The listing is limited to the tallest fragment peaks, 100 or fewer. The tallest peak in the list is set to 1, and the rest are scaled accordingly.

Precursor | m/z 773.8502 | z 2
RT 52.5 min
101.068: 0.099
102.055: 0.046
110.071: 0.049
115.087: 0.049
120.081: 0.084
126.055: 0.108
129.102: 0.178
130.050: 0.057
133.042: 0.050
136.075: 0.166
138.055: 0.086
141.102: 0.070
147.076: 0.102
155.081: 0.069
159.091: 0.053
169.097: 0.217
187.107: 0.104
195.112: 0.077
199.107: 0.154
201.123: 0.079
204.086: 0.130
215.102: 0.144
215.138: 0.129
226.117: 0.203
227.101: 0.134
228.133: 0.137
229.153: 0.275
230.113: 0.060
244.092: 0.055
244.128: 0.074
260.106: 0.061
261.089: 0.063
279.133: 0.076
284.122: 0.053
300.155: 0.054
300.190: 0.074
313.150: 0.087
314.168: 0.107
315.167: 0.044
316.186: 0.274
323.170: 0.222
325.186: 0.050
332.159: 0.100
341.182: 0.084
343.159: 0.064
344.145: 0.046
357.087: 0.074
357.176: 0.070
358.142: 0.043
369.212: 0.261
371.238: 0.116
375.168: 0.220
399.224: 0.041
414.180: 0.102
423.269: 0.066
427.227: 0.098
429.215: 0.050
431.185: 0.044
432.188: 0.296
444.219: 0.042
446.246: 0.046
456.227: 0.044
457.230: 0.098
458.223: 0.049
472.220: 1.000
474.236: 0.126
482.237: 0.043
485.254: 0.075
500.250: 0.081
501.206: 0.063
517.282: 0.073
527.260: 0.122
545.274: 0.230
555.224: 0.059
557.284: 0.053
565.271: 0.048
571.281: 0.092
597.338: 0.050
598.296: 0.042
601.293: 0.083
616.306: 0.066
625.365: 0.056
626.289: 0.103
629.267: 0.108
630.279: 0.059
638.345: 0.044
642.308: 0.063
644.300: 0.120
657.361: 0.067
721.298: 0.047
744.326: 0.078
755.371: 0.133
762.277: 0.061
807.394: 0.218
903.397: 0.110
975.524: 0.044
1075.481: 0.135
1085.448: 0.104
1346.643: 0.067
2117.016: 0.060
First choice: PAYPAGSPGYNPPQM
Estimated confidence: 99%
Mods: none
Formula: C70H99N17O21S
Monoisotopic mass: 1545.6922 Da
Precursor error: -4.1 ppm
Intensity explained: 33%
From protein: Galectin-4 (Lgals4, Q8K419)
Protein's organism: Mus musculus
Precursor neutral mass: 1545.686 Da
Labelled peaks:
Y immonium	136.075
a2+	141.102
b2+	169.097
int PAG	226.117
y2-H2O+	260.106
y2-NH3+	261.089
int PAGS	313.150
int PPQ	323.170
b3+	332.159
y3-NH3+	358.142
y3+	375.168
b4+	429.215
int PGYN	432.188
y4+	472.220
b5-H2O+	482.237
b5+	500.250
a7+	616.306
b7-H2O+	626.289
b7+	644.300
y8+	903.397
b11+	1075.481

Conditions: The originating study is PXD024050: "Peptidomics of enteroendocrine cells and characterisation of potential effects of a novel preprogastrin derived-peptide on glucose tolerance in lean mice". The sample originates from Mus musculus. Protease treatment was omitted before the peptides were measured. Tandem mass spectra were obtained on Q Exactive.